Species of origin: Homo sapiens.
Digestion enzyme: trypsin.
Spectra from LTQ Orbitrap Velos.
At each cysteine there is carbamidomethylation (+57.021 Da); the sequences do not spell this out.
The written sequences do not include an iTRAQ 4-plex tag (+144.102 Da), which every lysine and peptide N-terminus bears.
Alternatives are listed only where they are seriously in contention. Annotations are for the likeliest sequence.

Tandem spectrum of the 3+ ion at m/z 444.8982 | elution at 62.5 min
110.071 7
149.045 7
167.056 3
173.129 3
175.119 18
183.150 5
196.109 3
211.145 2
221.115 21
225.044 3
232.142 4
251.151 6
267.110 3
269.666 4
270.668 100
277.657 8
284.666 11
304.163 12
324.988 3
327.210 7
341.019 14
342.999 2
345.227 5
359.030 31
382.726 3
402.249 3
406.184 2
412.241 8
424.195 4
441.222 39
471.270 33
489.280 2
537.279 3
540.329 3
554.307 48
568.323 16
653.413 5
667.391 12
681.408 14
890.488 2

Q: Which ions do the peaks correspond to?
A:
ion	m/z
Imm-H	110.07
y1	175.12
int PL-CO	183.15
int PL	211.15
y3++	221.12
b1	232.14
int LH	251.15
int HE	267.11
y4++	277.66
y2	304.16
b2	345.23
y6++	382.73
b3	402.25
prec-H3PO4+++	412.24
y3-NH3	424.20
y3	441.22
b4-H3PO4	471.27
y4-NH3	537.28
y4	554.31
b5-H3PO4	568.32
y5	667.39
b6-H3PO4	681.41
y8-H3PO4	890.49

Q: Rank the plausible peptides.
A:
1. SLGS(ph)PLLHER (confidence 99%)

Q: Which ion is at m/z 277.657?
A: m/z 277.657 = y4++; the last 4 residues (LHER), charge 2+.

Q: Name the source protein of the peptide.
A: TRAF family member-associated NF-kappa-B activator (TANK, Q92844), residues 126 to 135.

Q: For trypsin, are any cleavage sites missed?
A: None present.

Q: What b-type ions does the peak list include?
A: b1, b2 and b3.